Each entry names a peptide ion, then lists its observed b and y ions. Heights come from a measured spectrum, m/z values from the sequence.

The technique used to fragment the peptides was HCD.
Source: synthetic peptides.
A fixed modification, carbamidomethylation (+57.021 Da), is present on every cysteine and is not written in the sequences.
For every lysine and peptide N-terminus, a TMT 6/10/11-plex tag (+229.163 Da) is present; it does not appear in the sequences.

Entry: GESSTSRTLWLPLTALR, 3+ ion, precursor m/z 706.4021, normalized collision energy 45
175.12(100) = y1
287.19(11) = b1
288.20(8) = y2
335.72(3) = y6^2
359.24(8) = y3
416.23(15) = b2
460.29(13) = y4
467.74(10) = b7^2
503.27(15) = b3
518.27(4) = b8^2
573.37(9) = y5
574.81(22) = b9^2
590.30(17) = b4
667.85(47) = b10^2
670.42(69) = y6
691.35(16) = b5
724.39(36) = b11^2
772.92(9) = b12^2
778.38(10) = b6
783.51(20) = y7
829.46(8) = b13^2
851.49(4) = y15^2
879.98(3) = b14^2
915.50(6) = b15^2
969.59(21) = y8
1082.67(12) = y9
1148.61(6) = b9
1183.72(15) = y10
1447.77(2) = b11

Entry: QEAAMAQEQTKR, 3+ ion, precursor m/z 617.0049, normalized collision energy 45
175.12(38) = y1
358.23(35) = b1
381.25(8) = y4^2
487.27(45) = b2
545.31(5) = y7^2
558.31(55) = b3
610.83(5) = y8^2
629.35(100) = b4
681.87(7) = y10^2
746.39(6) = y11^2
760.39(43) = b5
831.42(20) = b6
890.53(7) = y5
959.48(8) = b7
1018.58(5) = y6
1089.62(11) = y7
1220.66(7) = y8
1291.70(6) = y9
1491.78(4) = y11

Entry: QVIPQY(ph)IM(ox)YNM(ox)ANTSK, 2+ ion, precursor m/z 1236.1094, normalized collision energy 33
358.23(25) = b1
376.28(10) = y1
457.30(57) = b2
463.31(8) = y2
564.36(5) = y3
570.38(100) = b3
678.40(6) = y4
749.44(6) = y5
795.49(4) = b5
896.47(3) = y6
951.42(4) = y13^2
1007.96(1) = y14^2
1010.51(5) = y7
1038.52(2) = b6
1151.61(3) = b7
1173.58(3) = y8
1298.64(2) = b8
1320.61(1) = y9
1901.84(4) = y13

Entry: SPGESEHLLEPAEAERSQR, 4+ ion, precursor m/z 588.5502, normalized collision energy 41
175.12(57) = y1
273.66(9) = y4^2
303.18(3) = y2
317.20(35) = b1
338.18(23) = y5^2
373.70(23) = y6^2
390.21(13) = y3
438.22(2) = y7^2
471.28(12) = b3
473.74(3) = y8^2
477.23(53) = b7^2
512.60(3) = y13^3
522.27(100) = y9^2
533.77(12) = b8^2
546.31(5) = y4
586.79(23) = y10^2
590.31(7) = b9^2
600.32(30) = b4
643.33(63) = y11^2
654.84(8) = b10^2
687.35(29) = b5
699.87(37) = y12^2
703.36(3) = b11^2
746.39(3) = y6
768.40(7) = y13^2
816.39(76) = b6
953.45(5) = b7
1043.52(6) = y9

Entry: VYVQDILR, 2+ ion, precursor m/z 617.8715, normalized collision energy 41
175.12(80) = y1
288.20(9) = y2
329.24(42) = b1
401.29(72) = y3
492.30(51) = b2
516.31(7) = y4
591.37(36) = b3
644.37(6) = y5
719.43(14) = b4
743.44(9) = y6
834.46(100) = b5
906.50(29) = y7
947.54(10) = b6

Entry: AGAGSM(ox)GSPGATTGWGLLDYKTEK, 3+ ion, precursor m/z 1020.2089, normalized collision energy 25
301.21(4) = b1
376.28(17) = y1
429.27(4) = b3
563.85(100) = y5^2
573.32(4) = b5
606.37(4) = y3
621.36(9) = y6^2
677.90(4) = y7^2
762.96(9) = y9^2
856.00(4) = y10^2
864.41(22) = b8
884.51(4) = y11^2
935.03(9) = y12^2
985.55(9) = y13^2
1089.52(9) = b11
1098.11(30) = y16^2
1170.14(4) = y18^2
1227.13(9) = b21^2
1241.71(9) = y6
1342.18(13) = b23^2
1354.80(4) = y7
1379.71(9) = y23^2
1524.90(4) = y9
1932.93(9) = b19

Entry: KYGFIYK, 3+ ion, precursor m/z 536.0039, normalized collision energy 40
294.22(28) = b1^2
375.75(16) = b2^2
376.28(58) = y1
404.26(59) = b3^2
477.79(85) = b4^2
534.34(42) = b5^2
539.34(100) = y2
587.43(18) = b1
615.87(15) = b6^2
652.42(40) = y3
750.49(6) = b2
799.49(22) = y4
807.51(14) = b3
856.51(32) = y5
954.58(33) = b4
1019.58(38) = y6
1067.67(15) = b5
1230.73(4) = b6

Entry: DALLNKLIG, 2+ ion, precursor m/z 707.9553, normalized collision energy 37
345.20(100) = b1
416.23(27) = b2
529.32(36) = b3
557.36(62) = b6^2
613.90(94) = b7^2
642.40(26) = b4
659.47(16) = y4
670.44(54) = b8^2
756.45(21) = b5
773.51(33) = y5
886.59(23) = y6
999.68(14) = y7
1070.71(80) = y8

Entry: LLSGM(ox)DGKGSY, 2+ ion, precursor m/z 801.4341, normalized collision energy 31
343.25(78) = b1
456.34(56) = b2
543.37(22) = b3
638.87(11) = b8^2
710.90(11) = b10^2
740.41(100) = y5
862.45(22) = b6

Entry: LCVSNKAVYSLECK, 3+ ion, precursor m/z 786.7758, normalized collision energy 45
343.25(86) = b1
376.28(94) = y1
503.28(100) = b2
536.31(54) = y2
580.85(43) = b6^2
602.35(71) = b3
616.37(53) = b7^2
665.35(35) = y3
665.90(18) = b8^2
689.39(23) = b4
747.43(10) = b9^2
778.43(22) = y4
790.95(7) = b10^2
803.43(31) = b5
865.47(35) = y5
1028.53(32) = y6
1127.60(14) = y7
1160.69(8) = b6
1198.63(10) = y8
1231.72(10) = b7

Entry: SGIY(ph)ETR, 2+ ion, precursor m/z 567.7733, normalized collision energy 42
175.12(93) = y1
276.17(100) = y2
317.20(18) = b1
374.22(29) = b2
405.21(4) = y3
487.31(65) = b3
648.24(6) = y4
730.34(31) = b4
818.34(17) = y6
859.38(25) = b5